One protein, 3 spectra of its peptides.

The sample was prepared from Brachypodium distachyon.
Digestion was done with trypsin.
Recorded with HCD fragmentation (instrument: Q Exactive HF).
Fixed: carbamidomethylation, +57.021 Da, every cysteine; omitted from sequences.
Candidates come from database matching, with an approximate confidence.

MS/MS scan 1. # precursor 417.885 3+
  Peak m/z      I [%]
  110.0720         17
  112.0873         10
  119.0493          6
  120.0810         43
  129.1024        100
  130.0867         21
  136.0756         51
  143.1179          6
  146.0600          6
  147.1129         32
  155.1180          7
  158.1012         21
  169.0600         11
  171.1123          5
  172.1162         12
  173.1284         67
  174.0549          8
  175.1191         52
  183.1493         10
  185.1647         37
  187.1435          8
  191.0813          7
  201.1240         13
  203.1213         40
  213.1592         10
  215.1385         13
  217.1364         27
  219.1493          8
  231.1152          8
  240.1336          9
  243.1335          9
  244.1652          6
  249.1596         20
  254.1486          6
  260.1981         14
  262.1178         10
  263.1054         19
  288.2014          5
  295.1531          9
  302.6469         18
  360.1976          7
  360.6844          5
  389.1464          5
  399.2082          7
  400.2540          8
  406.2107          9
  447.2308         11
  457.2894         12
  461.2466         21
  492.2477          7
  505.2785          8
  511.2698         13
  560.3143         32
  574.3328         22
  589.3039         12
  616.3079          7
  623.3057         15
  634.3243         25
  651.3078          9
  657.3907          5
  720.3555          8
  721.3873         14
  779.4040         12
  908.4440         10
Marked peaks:
mz,ion
120.08,Imm-F
129.10,y1-H2O
130.09,y1-NH3
147.11,y1
203.12,a2
231.12,b2
511.27,y8++
651.31,y5
779.40,y6
908.44,y7
Peptide call: MVIEKENNFK, probability 99%

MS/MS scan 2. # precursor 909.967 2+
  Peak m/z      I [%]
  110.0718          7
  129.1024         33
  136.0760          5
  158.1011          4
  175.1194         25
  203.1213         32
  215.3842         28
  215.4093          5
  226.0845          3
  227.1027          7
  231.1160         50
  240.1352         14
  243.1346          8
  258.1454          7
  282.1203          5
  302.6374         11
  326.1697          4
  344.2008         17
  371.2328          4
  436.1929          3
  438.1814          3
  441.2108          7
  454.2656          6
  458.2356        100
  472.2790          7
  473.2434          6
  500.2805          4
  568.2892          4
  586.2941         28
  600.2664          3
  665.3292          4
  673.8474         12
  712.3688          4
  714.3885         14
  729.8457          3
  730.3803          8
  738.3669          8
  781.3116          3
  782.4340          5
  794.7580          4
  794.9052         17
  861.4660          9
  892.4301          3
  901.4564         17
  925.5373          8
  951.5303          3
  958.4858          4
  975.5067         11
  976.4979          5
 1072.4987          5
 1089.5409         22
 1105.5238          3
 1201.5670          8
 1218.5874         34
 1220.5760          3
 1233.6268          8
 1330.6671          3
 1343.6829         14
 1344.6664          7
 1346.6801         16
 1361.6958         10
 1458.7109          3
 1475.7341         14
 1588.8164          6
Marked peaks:
mz,ion
175.12,y1
203.12,a2
231.12,b2
240.14,int EK-H2O
243.13,int IE
258.15,int EK
344.20,b3
441.21,y4-NH3
458.24,y4
473.24,b4
568.29,y5-H2O
586.29,y5
665.33,y11-NH3++
673.85,y11++
712.37,b6-H2O
714.39,y6
729.85,y12-NH3++
730.38,b6
738.37,y12++
794.91,y13++
861.47,y7
901.46,precursor-NH3++
958.49,y8-NH3
975.51,y8
1089.54,y9
1105.52,b9
1201.57,y10-NH3
1218.59,y10
1233.63,b10
1343.68,b11-H2O
1344.67,b11-NH3
1346.68,y11
1361.70,b11
1458.71,y12-NH3
1475.73,y12
1588.82,y13
Peptide call: MVIEKENNFKQPGER, probability 99%

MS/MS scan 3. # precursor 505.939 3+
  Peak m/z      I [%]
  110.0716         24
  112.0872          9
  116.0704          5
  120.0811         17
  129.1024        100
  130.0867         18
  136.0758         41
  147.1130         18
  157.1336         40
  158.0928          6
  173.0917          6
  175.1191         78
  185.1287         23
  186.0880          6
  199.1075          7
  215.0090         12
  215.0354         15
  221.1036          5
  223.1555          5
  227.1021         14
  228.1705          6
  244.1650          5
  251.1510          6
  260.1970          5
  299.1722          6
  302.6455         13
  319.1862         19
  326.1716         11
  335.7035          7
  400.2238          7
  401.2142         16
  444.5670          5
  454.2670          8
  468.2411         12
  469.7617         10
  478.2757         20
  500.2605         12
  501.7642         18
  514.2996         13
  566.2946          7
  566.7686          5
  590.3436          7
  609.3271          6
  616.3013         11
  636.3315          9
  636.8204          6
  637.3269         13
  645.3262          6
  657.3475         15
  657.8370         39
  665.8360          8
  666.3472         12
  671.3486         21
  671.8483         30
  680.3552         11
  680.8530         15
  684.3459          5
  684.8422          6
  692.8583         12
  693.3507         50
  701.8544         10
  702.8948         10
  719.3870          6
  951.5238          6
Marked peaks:
mz,ion
112.09,Imm-R-NH3
120.08,Imm-F
157.13,a2
158.09,y1-NH3
175.12,y1
185.13,b2
186.09,int AN
199.11,int PE-CO
227.10,int PE
299.17,b3
335.70,y5++
400.22,y6++
401.21,y3
444.57,y10+++
468.24,y11+++
469.76,y7-NH3++
478.28,y7++
500.26,precursor-NH3+++
501.76,b8++
514.30,y4
609.33,y9++
657.35,y10-H2O++
657.84,y10-NH3++
666.35,y10++
671.35,b11++
671.85,b11++ isotope
692.86,y11-H2O++
693.35,y11-NH3++
Peptide call: IANFDRERIPER, probability 99%

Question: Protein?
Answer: Catalase (LOC100826491, I1HA44).

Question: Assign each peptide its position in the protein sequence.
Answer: IANFDRERIPER (51-62), MVIEKENNFK (420-429), MVIEKENNFKQPGER (420-434).

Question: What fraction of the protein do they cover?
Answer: Of 492 residues, they cover 27 (5%).